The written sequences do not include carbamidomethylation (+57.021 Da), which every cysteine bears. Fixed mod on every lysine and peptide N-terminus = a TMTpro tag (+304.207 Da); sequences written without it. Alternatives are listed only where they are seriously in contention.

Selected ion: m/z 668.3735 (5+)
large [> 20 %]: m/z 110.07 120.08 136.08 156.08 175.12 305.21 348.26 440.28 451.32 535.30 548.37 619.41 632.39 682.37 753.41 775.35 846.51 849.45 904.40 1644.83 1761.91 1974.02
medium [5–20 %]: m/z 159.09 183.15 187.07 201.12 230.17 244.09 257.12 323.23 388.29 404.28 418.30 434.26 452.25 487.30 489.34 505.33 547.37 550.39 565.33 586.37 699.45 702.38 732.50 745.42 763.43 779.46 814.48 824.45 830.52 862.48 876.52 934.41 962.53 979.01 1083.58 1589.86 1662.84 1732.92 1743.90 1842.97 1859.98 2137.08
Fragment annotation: y1 451.32; y2 548.37; y3 619.41; y4 732.50; y21³⁺ 862.48; b1 434.26; b2 535.30; b3 682.37; b4 753.41; b5 824.45; b13 1662.84; b14 1761.91; b13-H2O 1644.83; b14-H2O 1743.90; b15-H2O 1842.97; b16-H2O²⁺ 979.01; internal QQ 257.12; immonium H 110.07; immonium F 120.08; immonium Y 136.08; intact tag 305.21
Call: ETFAATASQLHSNVVNYVQQILAPK
Estimated probability: 99%
Chemical formula: C138[13C]14H243N35[15N]4O44; Monoisotopic mass: 3336.8327 Da; Precursor mass error: -0.5 ppm; Matched intensity: 50%; Cleavages seen: 11 of 24; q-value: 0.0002; Protein: Aminopeptidase B (Rnpep, Q6P7D2)

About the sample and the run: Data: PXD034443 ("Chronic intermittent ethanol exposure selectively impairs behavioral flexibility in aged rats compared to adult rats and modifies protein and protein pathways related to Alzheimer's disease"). The sample analysed here came from Rattus norvegicus. Conditions of this sample: material: hippocampus; time: young adult (8 weeks old at start); tmt mix: ethanol gavage and water gavage rats; fraction: 6. Proteolytic enzyme: trypsin. Tandem mass spectra were obtained on Q Exactive HF.